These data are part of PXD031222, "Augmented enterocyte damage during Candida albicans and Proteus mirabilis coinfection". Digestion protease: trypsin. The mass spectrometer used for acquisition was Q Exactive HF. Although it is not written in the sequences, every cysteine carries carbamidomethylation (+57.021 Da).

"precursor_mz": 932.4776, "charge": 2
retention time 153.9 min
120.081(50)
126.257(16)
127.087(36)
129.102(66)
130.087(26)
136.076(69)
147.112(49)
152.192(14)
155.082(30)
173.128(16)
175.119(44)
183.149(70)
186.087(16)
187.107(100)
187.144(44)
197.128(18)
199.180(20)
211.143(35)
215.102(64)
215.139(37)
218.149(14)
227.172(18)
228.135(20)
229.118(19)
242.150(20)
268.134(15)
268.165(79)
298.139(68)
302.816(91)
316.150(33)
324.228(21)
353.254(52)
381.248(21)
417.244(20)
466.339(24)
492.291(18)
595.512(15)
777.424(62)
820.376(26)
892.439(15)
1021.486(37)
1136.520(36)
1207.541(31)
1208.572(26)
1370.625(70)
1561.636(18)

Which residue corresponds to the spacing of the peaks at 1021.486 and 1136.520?
Measured gap 115.034 versus residue mass 115.027: a match to aspartate (D).

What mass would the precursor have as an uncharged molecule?
It is 1862.941 Da, since (m/z − 1.00728) × 2 gives that value.

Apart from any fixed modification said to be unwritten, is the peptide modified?
No reportable modification.

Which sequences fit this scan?
LGPLLYADEDGEVFLGR
Estimated confidence: confident
Could also be: none in contention

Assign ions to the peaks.
120.081 is F immonium; 136.076 is Y immonium; 175.119 is y1; 268.165 is b3; 324.228 is int PLL; 353.254 is a4; 381.248 is b4; 492.291 is y4; 777.424 is y7; 892.439 is y8; 1021.486 is y9; 1136.520 is y10; 1207.541 is y11; 1370.625 is y12

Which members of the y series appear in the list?
y1, y4, y7, y8, y9, y10, y11 and y12.